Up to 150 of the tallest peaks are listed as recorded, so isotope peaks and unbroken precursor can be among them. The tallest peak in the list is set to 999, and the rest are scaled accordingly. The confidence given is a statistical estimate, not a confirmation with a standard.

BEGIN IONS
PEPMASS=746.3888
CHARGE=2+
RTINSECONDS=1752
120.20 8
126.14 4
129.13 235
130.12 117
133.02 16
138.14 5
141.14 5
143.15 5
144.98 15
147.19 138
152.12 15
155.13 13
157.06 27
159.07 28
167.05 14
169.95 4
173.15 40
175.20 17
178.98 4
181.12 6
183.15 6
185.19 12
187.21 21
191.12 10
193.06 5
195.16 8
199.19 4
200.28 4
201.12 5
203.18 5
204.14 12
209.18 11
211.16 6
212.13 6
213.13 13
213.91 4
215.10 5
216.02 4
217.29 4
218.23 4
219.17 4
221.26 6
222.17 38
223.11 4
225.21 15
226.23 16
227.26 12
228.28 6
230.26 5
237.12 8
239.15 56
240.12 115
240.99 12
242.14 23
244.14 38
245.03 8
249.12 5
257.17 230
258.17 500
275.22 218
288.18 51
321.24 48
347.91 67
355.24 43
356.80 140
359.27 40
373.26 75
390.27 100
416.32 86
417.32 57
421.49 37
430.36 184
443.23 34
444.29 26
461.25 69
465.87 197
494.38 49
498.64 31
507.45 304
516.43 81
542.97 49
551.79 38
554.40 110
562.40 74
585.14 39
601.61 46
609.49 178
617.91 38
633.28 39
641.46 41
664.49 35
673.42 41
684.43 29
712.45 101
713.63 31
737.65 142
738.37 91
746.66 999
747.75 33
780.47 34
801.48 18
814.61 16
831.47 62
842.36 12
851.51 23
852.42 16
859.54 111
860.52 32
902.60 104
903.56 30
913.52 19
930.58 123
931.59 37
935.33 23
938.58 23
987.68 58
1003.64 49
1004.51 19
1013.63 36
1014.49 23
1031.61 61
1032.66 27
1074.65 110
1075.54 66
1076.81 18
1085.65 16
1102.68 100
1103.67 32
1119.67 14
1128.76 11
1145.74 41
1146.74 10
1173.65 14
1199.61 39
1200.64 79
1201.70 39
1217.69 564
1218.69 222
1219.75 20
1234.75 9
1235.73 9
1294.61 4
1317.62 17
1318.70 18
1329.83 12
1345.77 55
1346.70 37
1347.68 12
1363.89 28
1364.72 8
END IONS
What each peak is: y1 +K (147.19); y2 +Q (275.22); y3 +D (390.27); y4 +A (461.25); y5 +T (562.40); y7 +FA (780.47); y8 +A (851.51); y9 +S (938.58); b3 +RLF (417.32); b4 +H (554.40); b5 +S (641.46); b6 +A (712.45); b6++ (356.80); b7 +F (859.54); b7++ (430.36); b8 +A (930.58); b8++ (465.87); b9 +T (1031.61); b9++ (516.43); b10 +A (1102.68); b11 +D (1217.69); b11++ (609.49); b12 +Q (1345.77); y2-H2O (257.17); y2-NH3 (258.17); y3-NH3 (373.26); y4-H2O (443.23); y12-NH3 (1318.70); b8-NH3 (913.52); b9-H2O (1013.63); b10-NH3 (1085.65); b11-H2O (1199.61); b11-NH3 (1200.64); a6 (684.43); a8 (902.60); a9 (1003.64); a10 (1074.65); y1-H2O or a1 (129.13); parent-H2O++ (737.65); b6 iso1 (713.63); y8 iso1 (852.42); b7 iso1 (860.52); b8 iso1 (931.59); b9 iso1 (1032.66); b10 iso1 (1103.67); b11-NH3 iso1 (1201.70); b11 iso1 (1218.69); b12 iso1 (1346.70)
Call: RLFHSAFATADQK
Estimated confidence: 99%
Runners-up: n/a
Modifications: none
Formula: C67H102N20O19
Monoisotopic mass: 1490.7630 Da
Explained intensity: 58%
Bonds covered: 10 of 12
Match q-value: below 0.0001
Order taken from the database: R1-F3

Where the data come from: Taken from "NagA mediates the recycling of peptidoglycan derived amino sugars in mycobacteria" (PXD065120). Biological source: Mycolicibacterium smegmatis. Recorded for this sample: material: whole cells; medium: Middlebrook 7H9; time: mid-exponential phase (OD600 0.8); genotype: wild type. Peptides were generated by digestion with trypsin. Measurements were performed with Orbitrap Fusion as the instrument. Fragment masses are of low resolution, good to about 0.5 m/z.